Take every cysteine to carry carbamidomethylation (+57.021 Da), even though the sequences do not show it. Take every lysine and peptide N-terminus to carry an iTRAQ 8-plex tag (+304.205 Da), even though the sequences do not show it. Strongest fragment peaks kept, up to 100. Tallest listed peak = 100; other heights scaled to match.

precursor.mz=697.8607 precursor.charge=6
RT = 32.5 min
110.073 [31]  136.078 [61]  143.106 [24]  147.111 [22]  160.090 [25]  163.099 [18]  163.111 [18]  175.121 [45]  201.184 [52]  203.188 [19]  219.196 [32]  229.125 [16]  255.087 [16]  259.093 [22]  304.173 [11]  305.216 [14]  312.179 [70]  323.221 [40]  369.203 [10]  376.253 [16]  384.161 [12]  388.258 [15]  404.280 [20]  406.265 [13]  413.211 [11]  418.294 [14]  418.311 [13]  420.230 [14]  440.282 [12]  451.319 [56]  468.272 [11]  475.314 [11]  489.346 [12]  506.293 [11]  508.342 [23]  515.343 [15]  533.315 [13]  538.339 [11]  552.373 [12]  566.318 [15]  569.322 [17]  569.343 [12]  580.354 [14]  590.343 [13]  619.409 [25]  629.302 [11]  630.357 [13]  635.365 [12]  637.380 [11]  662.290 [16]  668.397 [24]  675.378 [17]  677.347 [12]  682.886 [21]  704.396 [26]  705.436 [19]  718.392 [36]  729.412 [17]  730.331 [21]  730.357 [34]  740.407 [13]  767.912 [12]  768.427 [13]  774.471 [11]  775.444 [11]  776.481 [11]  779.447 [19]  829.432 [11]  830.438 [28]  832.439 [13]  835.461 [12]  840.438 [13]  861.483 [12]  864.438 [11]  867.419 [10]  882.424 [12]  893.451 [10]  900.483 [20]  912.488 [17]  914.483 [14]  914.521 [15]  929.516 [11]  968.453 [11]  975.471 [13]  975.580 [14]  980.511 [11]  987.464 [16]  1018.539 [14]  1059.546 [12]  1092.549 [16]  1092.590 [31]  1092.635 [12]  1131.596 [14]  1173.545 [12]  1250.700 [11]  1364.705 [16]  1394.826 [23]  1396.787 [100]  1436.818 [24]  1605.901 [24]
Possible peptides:
1. TYVTERPVNAVAMSPLLDHVVIGGGQDASAVTTTDHR, probability 0.90
Theoretical neutral mass: 4181.1482 Da; Bond coverage: 15 of 36; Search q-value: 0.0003; Protein match: Eukaryotic translation initiation factor 3 subunit I (Ahy_B03g061977, A0A444ZSN4); Location: 228-264; Taxon: Arachis hypogaea; Precursor neutral mass: 4181.121 Da; Stretches of unproven order: T4-V8, V11-A12, M13-S14, P15-D18, H19-Q26, D27-A30, T33-D35
Assigned peaks: imm(H) at 110.073 | imm(Y) at 136.078 | y1 at 175.121 | whole tag at 305.216 | y2 at 312.179 | b1 at 406.265 | b2 at 569.322 | y5 at 629.302 | b3 at 668.397 | b9(2+) at 682.886 | b10(2+) at 718.392 | y6 at 730.357 | y7 at 829.432 | b14(2+) at 912.488 | b18(2+) at 1131.596 | y11 at 1173.545 | b8 at 1250.700 | b12 at 1605.901

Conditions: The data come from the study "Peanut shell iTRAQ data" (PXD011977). Sample organism: Arachis hypogaea. The digestion used trypsin. The spectra were recorded on TripleTOF 5600.